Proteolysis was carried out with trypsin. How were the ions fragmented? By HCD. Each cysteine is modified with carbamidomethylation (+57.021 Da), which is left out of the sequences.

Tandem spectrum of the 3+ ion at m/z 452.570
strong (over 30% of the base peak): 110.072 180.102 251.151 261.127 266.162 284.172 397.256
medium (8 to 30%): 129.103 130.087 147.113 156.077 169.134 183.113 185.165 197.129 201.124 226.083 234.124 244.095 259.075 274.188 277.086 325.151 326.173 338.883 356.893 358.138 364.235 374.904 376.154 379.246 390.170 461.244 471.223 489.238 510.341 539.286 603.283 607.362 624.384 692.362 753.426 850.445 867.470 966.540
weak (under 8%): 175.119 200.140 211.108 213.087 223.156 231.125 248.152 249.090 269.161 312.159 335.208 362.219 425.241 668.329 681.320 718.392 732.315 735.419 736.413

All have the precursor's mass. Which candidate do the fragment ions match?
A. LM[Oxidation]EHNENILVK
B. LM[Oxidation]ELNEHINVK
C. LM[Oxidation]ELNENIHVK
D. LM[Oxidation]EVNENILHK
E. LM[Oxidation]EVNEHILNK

Final answer: D, LM[Oxidation]EVNENILHK. Totals of matched b and y ions: 4 for A, 4 for B, 4 for C, 12 for D and 10 for E.

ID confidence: confident
Fragment ions:
110.072: imm H
129.103: y1-H2O
130.087: y1-NH3
147.113: y1
197.129: b2-CH4SO
261.127: b2
266.162: y2-H2O
284.172: y2
326.173: b3-CH4SO
358.138: internal NEN
364.235: internal ILH
376.154: internal M[Oxidation]EV
379.246: y3-H2O
390.170: b3
397.256: y3
425.241: b4-CH4SO
461.244: a4
471.223: b4-H2O
489.238: b4
510.341: y4
539.286: y9-H2O++
603.283: b5
607.362: y5-NH3
624.384: y5
668.329: b6-CH4SO
735.419: y6-H2O
753.426: y6
850.445: y7-NH3
867.470: y7
966.540: y8